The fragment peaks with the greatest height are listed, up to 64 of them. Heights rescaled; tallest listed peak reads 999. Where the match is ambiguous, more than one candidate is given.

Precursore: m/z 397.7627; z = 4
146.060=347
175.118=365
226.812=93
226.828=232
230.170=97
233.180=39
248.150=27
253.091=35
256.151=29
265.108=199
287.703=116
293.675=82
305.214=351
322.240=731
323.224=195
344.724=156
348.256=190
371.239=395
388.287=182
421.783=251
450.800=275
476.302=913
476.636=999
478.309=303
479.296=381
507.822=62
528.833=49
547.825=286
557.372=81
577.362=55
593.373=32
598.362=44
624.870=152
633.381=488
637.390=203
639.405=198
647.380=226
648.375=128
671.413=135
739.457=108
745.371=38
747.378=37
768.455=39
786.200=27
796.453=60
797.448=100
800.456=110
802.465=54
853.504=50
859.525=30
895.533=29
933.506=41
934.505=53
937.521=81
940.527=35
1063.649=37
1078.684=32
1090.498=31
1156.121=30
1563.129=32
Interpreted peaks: 371.239 y3; 175.118 y1; 305.214 cleaved tag; 450.800 y5++; 344.724 b3++; 671.413 b3-NH3; 287.703 b2++; 557.372 b2-NH3; 507.822 y6++; 577.362 y7-NH3++
Candidates:
1. (tmtpro)-LRNPK(tmtpro)PVR (0.98)
PTMs: a TMTpro tag on the N-terminus and a TMTpro tag on K5; Monoisotopic mass: 1587.0230 Da; Matched intensity: 20%; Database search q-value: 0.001; Stretches of unproven order: L1-R2, P4-K5, P6-V7

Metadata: The proteins underwent trypsin digestion. These spectra were measured on Orbitrap Fusion Lumos.